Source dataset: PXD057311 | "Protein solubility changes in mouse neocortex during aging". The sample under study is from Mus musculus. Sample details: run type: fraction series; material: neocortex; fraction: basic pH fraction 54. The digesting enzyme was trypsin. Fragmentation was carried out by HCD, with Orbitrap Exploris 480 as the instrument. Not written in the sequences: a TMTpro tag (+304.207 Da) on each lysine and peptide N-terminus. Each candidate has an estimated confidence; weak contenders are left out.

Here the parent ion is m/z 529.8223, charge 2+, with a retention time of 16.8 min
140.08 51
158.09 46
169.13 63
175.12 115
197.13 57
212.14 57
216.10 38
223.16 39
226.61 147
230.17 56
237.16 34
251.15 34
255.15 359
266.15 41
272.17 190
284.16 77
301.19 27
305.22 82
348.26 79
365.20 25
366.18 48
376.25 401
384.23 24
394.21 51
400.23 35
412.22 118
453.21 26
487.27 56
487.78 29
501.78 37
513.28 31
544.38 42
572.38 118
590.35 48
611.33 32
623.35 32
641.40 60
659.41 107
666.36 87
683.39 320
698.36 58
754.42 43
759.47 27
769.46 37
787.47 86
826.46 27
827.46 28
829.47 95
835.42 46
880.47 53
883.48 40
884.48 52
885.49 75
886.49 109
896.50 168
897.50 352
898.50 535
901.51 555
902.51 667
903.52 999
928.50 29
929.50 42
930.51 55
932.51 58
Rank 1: APVSQPR
Reliability: 0.99
PTMs: only the fixed ones | Chemical formula: C40[13C]7H80N12[15N]2O13 | Monoisotopic mass: 1057.6205 Da | Cleavages seen: 5 of 6 | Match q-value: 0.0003 | Organism: Mus musculus | Measured neutral mass: 1057.630 Da | Stretches of unproven order: P2-V3
Peak identities: y1 at 175.12, y2 at 272.17, y3 at 400.23, y4 at 487.27, y6 at 683.39, b1 at 376.25, b3 at 572.38, b4 at 659.41, b5 at 787.47, y1-NH3 at 158.09, y2-NH3 at 255.15, y6-NH3 at 666.36, b4-H2O at 641.40, b5-H2O at 769.46, a1 at 348.26, a3 at 544.38, a5 at 759.47, internal PVS-H2O at 266.15, internal PVS at 284.16, internal PVSQ at 412.22, intact tag at 305.22